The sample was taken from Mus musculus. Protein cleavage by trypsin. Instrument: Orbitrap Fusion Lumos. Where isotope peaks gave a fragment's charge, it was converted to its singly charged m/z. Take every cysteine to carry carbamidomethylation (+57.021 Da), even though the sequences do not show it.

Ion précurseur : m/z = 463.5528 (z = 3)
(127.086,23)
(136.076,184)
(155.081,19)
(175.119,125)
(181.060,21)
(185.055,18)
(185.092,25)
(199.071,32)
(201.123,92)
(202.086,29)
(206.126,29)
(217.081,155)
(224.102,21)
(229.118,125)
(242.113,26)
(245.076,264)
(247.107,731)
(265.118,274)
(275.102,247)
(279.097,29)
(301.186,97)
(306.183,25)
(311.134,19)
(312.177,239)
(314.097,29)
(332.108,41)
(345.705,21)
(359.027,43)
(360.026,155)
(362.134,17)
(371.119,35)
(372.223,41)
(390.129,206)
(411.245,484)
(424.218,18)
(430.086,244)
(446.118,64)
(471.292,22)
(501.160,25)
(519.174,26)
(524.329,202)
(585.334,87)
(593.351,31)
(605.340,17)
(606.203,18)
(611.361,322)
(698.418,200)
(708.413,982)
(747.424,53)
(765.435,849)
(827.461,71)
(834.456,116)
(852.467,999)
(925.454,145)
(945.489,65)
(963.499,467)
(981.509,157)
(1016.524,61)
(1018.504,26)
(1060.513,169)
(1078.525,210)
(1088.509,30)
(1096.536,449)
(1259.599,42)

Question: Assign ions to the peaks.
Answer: [(175.12, "y1 +R"), (312.18, "y2 +H"), (411.25, "y3 +V"), (206.13, "y3²⁺"), (524.33, "y4 +I"), (611.36, "y5 +S"), (306.18, "y5²⁺"), (708.41, "y6 +P"), (765.44, "y7 +G"), (852.47, "y8 +S"), (981.51, "y9 +E"), (1096.54, "y10 +D"), (1259.60, "y11 +Y"), (593.35, "y5-H2O"), (345.71, "y6-H2O²⁺"), (747.42, "y7-H2O"), (834.46, "y8-H2O"), (963.50, "y9-H2O"), (1078.53, "y10-H2O"), (275.10, "b2-H2O"), (390.13, "b3-H2O"), (519.17, "b4-H2O"), (606.20, "b5-H2O"), (265.12, "a2"), (127.09, "int GP-CO"), (155.08, "int GP"), (185.09, "int PS"), (199.07, "int ES-H2O"), (201.12, "int SI"), (217.08, "int ES"), (224.10, "int SGP-H2O"), (242.11, "int SGP"), (245.08, "int DE"), (279.10, "int YD"), (314.10, "int DES-H2O"), (332.11, "int DES"), (136.08, "imm. Y")]

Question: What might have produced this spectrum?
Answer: EYDESGPSIVHR (high, 99%)